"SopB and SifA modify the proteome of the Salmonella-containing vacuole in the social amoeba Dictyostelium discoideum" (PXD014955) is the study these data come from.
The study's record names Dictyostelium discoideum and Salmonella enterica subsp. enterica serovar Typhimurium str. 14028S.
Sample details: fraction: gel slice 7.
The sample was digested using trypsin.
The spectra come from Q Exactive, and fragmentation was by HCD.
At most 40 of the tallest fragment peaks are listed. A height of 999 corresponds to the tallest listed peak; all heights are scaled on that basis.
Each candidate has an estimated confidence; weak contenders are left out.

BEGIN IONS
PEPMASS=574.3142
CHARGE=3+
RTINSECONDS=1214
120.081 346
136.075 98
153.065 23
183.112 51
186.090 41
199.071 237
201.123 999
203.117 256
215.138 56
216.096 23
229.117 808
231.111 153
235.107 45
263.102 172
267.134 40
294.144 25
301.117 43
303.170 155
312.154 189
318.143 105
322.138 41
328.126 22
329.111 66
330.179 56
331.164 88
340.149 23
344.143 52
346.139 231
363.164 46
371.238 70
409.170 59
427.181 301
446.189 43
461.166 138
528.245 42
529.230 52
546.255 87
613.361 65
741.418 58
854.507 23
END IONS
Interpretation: ELFTNVYLQE[+14.0157]VPVR
Match confidence: 40%
Precursor neutral mass: 1719.921 Da
Explained peaks: {"120.081": "immonium F", "136.075": "immonium Y", "371.238": "y3", "613.361": "y5", "741.418": "y6", "215.138": "a2", "854.507": "y7"}